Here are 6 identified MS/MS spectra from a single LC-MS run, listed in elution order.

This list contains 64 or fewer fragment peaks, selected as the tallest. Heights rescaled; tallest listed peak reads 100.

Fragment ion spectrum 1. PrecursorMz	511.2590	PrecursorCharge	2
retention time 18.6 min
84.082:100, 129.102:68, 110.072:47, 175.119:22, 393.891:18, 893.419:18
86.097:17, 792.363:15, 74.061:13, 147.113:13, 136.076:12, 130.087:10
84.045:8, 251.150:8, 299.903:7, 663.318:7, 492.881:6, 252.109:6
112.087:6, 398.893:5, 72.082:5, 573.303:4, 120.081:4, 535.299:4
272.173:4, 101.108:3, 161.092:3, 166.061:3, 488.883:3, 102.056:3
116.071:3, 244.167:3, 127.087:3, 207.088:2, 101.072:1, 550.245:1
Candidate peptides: {"KTELQC[+57.0215]SR": 0.99}
Peak labels: immonium T = 74.061, immonium E-H2O = 84.045, immonium K-NH3 = 84.082, immonium L/I = 86.097, immonium Q = 101.072, a1 = 101.108, immonium E = 102.056, immonium R-NH3 = 112.087, y1 = 175.119, y4 = 550.245, y5 = 663.318, y6 = 792.363, y7 = 893.419

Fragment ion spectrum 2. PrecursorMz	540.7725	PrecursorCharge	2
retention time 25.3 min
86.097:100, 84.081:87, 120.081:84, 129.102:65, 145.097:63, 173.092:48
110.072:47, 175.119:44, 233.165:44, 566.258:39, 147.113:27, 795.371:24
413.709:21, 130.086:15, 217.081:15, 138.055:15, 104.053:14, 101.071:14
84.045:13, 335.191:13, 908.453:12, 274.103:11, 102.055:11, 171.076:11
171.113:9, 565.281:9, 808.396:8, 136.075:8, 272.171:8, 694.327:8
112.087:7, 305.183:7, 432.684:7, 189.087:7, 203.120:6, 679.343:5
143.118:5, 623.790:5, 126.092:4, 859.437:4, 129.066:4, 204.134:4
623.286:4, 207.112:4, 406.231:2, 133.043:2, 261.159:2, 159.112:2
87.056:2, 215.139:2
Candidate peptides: {"TALTETESTK": 0.99}
Peak labels: immonium E-H2O = 84.045, immonium K-NH3 = 84.081, immonium L/I = 86.097, immonium E = 102.055, y1-H2O = 129.102, y1-NH3 = 130.086, a2 = 145.097, y1 = 147.113, b2 = 173.092, y3 = 335.191, y5 = 565.281, y6 = 694.327, y7 = 795.371, y8 = 908.453

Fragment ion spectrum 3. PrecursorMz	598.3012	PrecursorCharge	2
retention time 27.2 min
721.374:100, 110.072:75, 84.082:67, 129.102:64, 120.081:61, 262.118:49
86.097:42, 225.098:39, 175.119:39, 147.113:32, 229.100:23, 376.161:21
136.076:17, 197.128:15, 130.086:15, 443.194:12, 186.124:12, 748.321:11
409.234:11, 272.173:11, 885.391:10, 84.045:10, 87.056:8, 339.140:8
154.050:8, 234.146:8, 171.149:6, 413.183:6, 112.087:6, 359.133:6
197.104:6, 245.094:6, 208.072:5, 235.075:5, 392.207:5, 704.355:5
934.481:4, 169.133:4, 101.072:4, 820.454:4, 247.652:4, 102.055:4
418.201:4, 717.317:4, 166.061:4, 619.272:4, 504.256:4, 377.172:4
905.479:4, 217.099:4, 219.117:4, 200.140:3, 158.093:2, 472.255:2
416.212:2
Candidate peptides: {"FNNVPSQPHR": 0.99}
Peak labels: immonium Q-NH3 = 84.045, immonium N = 87.056, immonium Q = 101.072, immonium H = 110.072, immonium R-NH3 = 112.087, immonium F = 120.081, y1-NH3 = 158.093, int VP-CO = 169.133, y1 = 175.119, int VP = 197.128, b2-NH3 = 245.094, b2 = 262.118, b3-NH3 = 359.133, b3 = 376.161, y3-NH3 = 392.207, y3 = 409.234, y6-NH3 = 704.355, y6 = 721.374, y8 = 934.481

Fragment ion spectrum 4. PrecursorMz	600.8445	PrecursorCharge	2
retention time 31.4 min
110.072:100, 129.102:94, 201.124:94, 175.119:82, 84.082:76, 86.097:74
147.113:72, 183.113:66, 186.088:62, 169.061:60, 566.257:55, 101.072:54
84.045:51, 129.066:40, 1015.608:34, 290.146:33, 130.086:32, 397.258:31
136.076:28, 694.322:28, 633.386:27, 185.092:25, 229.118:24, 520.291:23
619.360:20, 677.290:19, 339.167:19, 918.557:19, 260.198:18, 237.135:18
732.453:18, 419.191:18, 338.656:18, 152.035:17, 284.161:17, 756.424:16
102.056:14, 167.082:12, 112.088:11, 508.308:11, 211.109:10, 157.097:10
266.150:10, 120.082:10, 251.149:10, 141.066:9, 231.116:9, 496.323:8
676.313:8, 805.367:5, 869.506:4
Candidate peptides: {"GQPSVVHVHIK": 0.99}
Peak labels: immonium Q-NH3 = 84.045, immonium K-NH3 = 84.082, immonium L/I = 86.097, immonium Q = 101.072, immonium H = 110.072, y1-H2O = 129.102, y1-NH3 = 130.086, y1 = 147.113, b2-NH3 = 169.061, b2 = 186.088, y2 = 260.198, int PSV-H2O = 266.150, int PSV = 284.161, y3 = 397.258, y4 = 496.323, y9++ = 508.308, int PSVVH = 520.291, int PSVVHV = 619.360, y5 = 633.386, y6 = 732.453, y8 = 918.557, y9 = 1015.608

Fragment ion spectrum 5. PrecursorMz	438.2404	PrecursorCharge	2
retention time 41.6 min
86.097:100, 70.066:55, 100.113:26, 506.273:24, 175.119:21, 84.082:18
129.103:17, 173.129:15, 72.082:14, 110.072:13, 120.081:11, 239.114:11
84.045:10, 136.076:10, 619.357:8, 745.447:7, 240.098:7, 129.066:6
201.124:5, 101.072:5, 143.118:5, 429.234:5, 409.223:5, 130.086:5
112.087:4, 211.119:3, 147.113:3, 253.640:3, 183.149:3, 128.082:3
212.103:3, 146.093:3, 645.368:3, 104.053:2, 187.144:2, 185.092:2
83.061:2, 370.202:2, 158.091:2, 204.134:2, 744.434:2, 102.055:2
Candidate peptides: {"QQLPSFR": 0.98}
Peak labels: immonium P = 70.066, immonium Q-NH3 = 84.045, immonium L/I = 86.097, a1 = 101.072, immonium R-NH3 = 112.087, immonium F = 120.081, y1-NH3 = 158.091, y1 = 175.119, int PS = 185.092, b2-H2O = 239.114, b2-NH3 = 240.098, y4++ = 253.640, y3 = 409.223, parent-H2O++ = 429.234, y4 = 506.273, y5 = 619.357

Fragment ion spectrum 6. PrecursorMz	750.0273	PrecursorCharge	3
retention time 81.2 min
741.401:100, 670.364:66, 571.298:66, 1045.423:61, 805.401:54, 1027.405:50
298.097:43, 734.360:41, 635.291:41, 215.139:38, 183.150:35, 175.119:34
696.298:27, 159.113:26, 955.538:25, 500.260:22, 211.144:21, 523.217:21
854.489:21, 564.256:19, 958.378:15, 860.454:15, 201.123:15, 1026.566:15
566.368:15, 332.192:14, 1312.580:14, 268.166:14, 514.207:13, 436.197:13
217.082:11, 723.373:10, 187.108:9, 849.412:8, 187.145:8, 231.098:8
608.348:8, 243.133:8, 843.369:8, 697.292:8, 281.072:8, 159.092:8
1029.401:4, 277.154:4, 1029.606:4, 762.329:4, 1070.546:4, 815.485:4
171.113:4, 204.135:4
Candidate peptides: {"C[+57.0215]HPLGMFDSIATLAVAQNM[+15.9949]R": 0.99}
Peak labels: int LG = 171.113, y1 = 175.119, int PL-CO = 183.150, int TL-CO = 187.145, int SI = 201.123, int PL = 211.144, int TL = 215.139, int PLG = 268.166, b2 = 298.097, y3 = 436.197, y4-CH4SO = 500.260, b9-H2O++ = 514.207, b9++ = 523.217, y4 = 564.256, y5-CH4SO = 571.298, y5 = 635.291, y6-CH4SO = 670.364, b6 = 696.298, y6 = 734.360, y7-CH4SO = 741.401, y7 = 805.401, b7 = 843.369, y8-CH4SO = 854.489, y9-CH4SO = 955.538, b8 = 958.378, y10-CH4SO = 1026.566, b9-H2O = 1027.405, b9 = 1045.423, b12-H2O = 1312.580

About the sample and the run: The biological source of the sample is Arabidopsis thaliana. Conditions of this sample: strain: Col-0; material: roots; treatment: naphthyl acetic acid; dose: 5 µM; time: 3 days after treatment (17 days growth); medium: 0.3x Murashige and Skoog, 1% sucrose, liquid; extract: anti-GFP co-immunoprecipitation of crosslinked microsomes. Proteins were cut into peptides with trypsin. Acquisition instrument: Q Exactive.